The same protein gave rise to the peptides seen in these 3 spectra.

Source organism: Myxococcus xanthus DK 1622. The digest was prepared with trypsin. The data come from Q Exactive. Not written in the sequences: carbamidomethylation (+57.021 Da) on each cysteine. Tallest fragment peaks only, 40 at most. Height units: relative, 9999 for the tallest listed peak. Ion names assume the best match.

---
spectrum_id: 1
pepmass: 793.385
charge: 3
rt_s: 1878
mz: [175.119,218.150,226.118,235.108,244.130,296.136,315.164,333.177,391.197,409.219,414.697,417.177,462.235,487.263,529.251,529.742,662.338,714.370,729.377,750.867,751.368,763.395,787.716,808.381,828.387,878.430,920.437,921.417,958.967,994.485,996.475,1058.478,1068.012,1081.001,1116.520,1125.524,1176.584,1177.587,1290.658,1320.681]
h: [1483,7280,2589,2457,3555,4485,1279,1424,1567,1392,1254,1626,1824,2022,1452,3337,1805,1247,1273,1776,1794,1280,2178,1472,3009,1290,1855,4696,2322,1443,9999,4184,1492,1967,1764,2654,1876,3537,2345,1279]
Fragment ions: 218.15: y2 +AK; 333.18: y3 +N[Deamidated]; 662.34: y6 +SLE; 921.42: y9 +GSD; 1058.48: y10 +H; 529.74: y10++; 750.87: y14++; 808.38: y15++ +D; 994.49: y19++; 1068.01: y20++ +F; 1125.52: y21++ +D; 244.13: b2 +KD; 391.20: b3 +F; 462.24: b4 +A; 763.40: b7 +TSI; 878.43: b8 +D; 1320.68: b12; 729.38: b13++ +H; 958.97: b18++; 1081.00: b20++ +EN[Deamidated]; 1116.52: b21++ +A; 315.16: y3-H2O; 226.12: b2-H2O; 787.72: parent-NH3+++; 751.37: y14++ isotope
Suggested sequence: KDFATSIDKNTVHGSDSLEN[Deamidated]AK
Estimated probability: 0.99
Alternatives: n/a

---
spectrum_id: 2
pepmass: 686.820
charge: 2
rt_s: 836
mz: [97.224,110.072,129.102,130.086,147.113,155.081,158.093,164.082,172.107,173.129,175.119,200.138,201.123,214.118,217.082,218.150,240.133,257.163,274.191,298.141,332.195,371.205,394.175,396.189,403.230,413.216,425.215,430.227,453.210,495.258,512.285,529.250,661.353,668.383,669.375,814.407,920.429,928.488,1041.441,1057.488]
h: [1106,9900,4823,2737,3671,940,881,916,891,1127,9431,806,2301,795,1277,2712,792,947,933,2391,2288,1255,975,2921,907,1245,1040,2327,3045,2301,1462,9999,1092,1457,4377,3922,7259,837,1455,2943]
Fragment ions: 147.11: y1 +K; 218.15: y2 +A; 332.20: y3 +N; 661.35: y6 +SLE; 920.43: y9 +GSD; 1057.49: y10 +H; 529.25: y10++; 217.08: b2 +N[Deamidated]T; 453.21: b4 +VH; 1041.44: b10; 129.10: y1-H2O; 130.09: y1-NH3; 200.14: y2-H2O; 201.12: y2-NH3; 298.14: b3-H2O; 425.22: a4; 110.07: immonium H
Suggested sequence: N[Deamidated]TVHGSDSLENAK
Estimated probability: 0.98
Alternatives: n/a

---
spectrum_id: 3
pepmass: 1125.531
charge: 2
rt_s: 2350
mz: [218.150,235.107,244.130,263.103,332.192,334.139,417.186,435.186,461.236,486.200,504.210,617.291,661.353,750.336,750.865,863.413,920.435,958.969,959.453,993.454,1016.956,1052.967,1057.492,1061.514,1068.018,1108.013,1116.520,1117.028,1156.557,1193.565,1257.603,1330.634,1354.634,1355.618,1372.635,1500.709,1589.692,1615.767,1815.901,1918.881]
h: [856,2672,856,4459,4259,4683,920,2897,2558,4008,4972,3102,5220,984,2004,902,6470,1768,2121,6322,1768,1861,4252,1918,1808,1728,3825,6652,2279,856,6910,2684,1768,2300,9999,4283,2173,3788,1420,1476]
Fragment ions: 218.15: y2 +AK; 332.19: y3 +N; 461.24: y4 +E; 661.35: y6 +SL; 863.41: y8 +SD; 920.44: y9 +G; 1057.49: y10 +H; 1156.56: y11 +V; 1257.60: y12 +T; 1372.64: y13 +N[Deamidated]; 1500.71: y14 +K; 750.87: y14++; 1615.77: y15 +D; 1815.90: y17 +SI; 958.97: y18++ +T; 1068.02: y20++ +FA; 263.10: b2 +DF; 334.14: b3 +A; 435.19: b4 +T; 750.34: b7 +SID; 993.45: b9 +KN[Deamidated]; 1193.57: b11 +TV; 1330.63: b12 +H; 1589.69: b15 +GSD; 1918.88: b18 +SLE; 1016.96: b19++ +N; 1354.63: y13-H2O; 1355.62: y13-NH3; 504.21: b5-H2O; 617.29: b6-H2O; 235.11: a2; 1116.52: parent-H2O++; 1117.03: parent-NH3++; 244.13: int DK
Suggested sequence: DFATSIDKN[Deamidated]TVHGSDSLENAK
Estimated probability: 0.99
Alternatives: n/a

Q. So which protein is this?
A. Nucleoside diphosphate kinase (ndk, Q1D6I7).

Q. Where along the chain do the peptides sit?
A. KDFATSIDKNTVHGSDSLENAK (105-126), DFATSIDKNTVHGSDSLENAK (106-126), NTVHGSDSLENAK (114-126).

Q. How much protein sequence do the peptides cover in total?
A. 22 of 145 residues (15%).